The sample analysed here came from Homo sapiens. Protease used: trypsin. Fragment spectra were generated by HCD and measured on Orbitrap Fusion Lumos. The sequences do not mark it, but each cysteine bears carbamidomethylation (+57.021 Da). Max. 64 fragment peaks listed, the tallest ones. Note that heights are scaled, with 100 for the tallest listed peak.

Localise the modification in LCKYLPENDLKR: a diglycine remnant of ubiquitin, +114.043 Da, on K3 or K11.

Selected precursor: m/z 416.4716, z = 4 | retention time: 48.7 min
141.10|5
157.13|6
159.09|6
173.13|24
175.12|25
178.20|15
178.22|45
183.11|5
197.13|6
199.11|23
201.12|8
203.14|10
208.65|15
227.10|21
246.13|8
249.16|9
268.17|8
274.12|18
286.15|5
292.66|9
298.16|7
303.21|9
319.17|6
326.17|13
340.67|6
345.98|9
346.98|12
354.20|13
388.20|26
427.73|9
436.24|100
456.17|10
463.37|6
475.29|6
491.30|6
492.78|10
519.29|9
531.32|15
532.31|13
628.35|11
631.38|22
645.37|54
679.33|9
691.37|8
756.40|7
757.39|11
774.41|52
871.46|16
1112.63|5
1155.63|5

The modification is placed on K3, which gives LCK(+114.04)YLPENDLKR. Localization to K3 is in line with y7^2 at 436.24, y6 at 774.41 and y7 at 871.46; localization to K11 is not.

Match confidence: 99%
Fragment ions:
175.12,y1
303.21,y2
208.65,y3^2
531.32,y4
645.37,y5
774.41,y6
871.46,y7
436.24,y7^2
492.78,y8^2
388.20,y11^4
274.12,b2
679.33,b4
628.35,y5-NH3
756.40,y6-H2O
757.39,y6-NH3
427.73,y7-NH3^2
246.13,a2
199.11,PE-CO internal
227.10,PE internal
456.17,PEND internal
519.29,K(+114.04)YL internal